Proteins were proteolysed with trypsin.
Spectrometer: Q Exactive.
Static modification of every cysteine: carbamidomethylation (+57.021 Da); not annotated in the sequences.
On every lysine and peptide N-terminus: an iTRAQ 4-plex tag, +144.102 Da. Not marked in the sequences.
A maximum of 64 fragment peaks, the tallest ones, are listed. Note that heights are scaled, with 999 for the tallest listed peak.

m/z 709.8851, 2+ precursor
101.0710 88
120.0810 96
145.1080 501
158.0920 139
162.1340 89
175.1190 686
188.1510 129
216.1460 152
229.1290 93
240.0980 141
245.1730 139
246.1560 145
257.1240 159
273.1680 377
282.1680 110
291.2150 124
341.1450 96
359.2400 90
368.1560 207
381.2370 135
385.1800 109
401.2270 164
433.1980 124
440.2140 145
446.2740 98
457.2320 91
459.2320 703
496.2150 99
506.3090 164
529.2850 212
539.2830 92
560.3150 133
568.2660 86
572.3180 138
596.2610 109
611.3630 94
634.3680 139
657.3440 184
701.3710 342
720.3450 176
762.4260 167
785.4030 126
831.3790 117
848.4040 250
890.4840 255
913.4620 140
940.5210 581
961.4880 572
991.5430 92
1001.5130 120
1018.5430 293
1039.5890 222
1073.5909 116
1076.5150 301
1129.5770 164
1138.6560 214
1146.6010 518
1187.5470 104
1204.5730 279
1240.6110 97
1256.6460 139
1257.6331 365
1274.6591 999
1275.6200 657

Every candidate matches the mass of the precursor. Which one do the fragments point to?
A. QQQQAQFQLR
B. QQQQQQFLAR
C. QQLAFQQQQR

B, which is QQQQQQFLAR. Matched b and y ions by option: 9 for A, 15 for B and 5 for C.

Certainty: secure, 99%
Peak labels: 175.1190 = y1 | 1146.6010 = y9 | 145.1080 = intact tag | 273.1680 = b1 | 701.3710 = precursor-NH3++ | 1018.5430 = y8 | 890.4840 = y7 | 529.2850 = b3 | 657.3440 = b4 | 762.4260 = y6 | 506.3090 = y4 | 1129.5770 = y9-NH3 | 401.2270 = b2 | 246.1560 = y2 | 913.4620 = b6 | 634.3680 = y5 | 158.0920 = y1-NH3 | 245.1730 = a1 | 785.4030 = b5 | 1001.5130 = y8-NH3 | 385.1800 = int(QQQ) | 120.0810 = F immonium | 229.1290 = y2-NH3 | 359.2400 = y3 | 101.0710 = Q immonium